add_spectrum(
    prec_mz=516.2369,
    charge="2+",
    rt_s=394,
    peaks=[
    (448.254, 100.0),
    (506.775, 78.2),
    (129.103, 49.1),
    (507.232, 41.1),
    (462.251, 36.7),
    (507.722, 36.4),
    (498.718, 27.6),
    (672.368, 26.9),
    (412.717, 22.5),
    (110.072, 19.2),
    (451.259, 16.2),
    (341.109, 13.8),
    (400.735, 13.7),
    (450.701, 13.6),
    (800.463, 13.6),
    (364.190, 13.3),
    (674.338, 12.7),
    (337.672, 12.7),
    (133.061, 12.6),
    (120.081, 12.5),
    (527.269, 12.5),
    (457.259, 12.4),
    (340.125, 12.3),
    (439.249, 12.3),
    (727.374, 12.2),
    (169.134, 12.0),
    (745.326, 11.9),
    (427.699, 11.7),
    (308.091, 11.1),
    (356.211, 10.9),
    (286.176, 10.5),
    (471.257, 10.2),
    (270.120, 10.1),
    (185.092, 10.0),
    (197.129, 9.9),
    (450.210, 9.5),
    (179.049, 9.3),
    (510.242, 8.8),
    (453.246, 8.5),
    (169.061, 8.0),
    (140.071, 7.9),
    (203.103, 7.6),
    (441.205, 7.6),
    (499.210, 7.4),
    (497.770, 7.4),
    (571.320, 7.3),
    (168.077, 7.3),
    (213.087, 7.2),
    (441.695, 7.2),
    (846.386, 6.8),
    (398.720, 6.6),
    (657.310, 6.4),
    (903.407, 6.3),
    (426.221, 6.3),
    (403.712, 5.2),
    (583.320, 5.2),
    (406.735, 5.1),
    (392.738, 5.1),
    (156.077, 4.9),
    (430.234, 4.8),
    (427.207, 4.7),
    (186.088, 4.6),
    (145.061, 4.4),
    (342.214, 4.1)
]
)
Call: QGGDFTRHN
Estimated confidence: 99%
Modifications: none
Calculated mass: 1030.4581 Da
Matched intensity: 31%
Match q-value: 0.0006
Taxon: Mus musculus
Measured neutral mass: 1030.459 Da
Order not shown by the fragments: G3-D4
Marked peaks:
ion	m/z
imm(H)	110.07
imm(F)	120.08
y1	133.06
b2-H2O	168.08
b2-NH3	169.06
b2	186.09
y2	270.12
y5²⁺	337.67
b4-H2O	340.13
b4-NH3	341.11
y3	426.22
b8-H2O²⁺	441.21
b8-NH3²⁺	441.70
b8²⁺	450.21
parent-H2O²⁺	507.23
parent-NH3²⁺	507.72
y4-NH3	510.24
y4	527.27
y5-NH3	657.31
y5	674.34
b7-NH3	745.33
y7	846.39
y8	903.41

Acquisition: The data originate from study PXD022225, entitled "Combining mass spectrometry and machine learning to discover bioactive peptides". Organism(s): Mus musculus. The peptides under study were measured in the absence of a protease digestion step. How were the ions fragmented? By HCD.